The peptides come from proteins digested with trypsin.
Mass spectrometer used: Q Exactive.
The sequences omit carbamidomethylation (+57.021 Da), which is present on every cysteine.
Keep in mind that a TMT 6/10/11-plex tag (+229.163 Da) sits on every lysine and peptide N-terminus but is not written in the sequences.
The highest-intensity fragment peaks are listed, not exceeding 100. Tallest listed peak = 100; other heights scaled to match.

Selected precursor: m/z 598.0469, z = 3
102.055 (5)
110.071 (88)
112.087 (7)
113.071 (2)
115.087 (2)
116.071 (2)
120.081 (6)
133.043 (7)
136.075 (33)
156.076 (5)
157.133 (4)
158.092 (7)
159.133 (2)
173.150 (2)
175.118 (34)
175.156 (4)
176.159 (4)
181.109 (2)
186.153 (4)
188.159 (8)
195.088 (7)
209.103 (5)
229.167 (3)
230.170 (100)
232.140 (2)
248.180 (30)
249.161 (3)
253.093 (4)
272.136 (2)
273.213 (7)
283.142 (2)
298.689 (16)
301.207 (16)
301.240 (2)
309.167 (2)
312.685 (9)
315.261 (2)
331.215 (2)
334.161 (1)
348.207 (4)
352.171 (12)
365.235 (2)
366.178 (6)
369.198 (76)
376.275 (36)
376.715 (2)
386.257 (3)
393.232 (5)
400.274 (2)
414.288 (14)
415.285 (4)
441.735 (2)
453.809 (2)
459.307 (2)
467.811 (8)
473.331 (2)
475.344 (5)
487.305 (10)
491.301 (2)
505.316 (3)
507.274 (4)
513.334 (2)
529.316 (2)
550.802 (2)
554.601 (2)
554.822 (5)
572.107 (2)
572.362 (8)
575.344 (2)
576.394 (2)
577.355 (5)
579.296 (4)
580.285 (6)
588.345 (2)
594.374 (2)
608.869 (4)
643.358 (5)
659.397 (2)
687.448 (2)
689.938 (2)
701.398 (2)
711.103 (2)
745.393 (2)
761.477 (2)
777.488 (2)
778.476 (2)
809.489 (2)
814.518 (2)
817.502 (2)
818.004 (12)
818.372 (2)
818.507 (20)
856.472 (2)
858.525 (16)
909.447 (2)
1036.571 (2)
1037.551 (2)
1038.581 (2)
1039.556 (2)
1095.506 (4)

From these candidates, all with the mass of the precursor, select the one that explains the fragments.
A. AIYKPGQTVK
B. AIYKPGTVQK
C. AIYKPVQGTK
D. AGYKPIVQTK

Choice A, AIYKPGQTVK.

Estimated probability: 0.99
Identified fragments: {"y(1)": 376.275, "y(2)": 475.344, "y(3)": 576.394, "y(5)": 761.477, "y(6)": 858.525, "y(8)++": 689.938, "b(1)": 301.207, "b(2)": 414.288, "b(3)": 577.355, "b(4)++": 467.811, "b(7)++": 608.869, "b(8)++": 659.397, "a(1)": 273.213, "Imm-Y": 136.075, "cleaved tag": 230.170}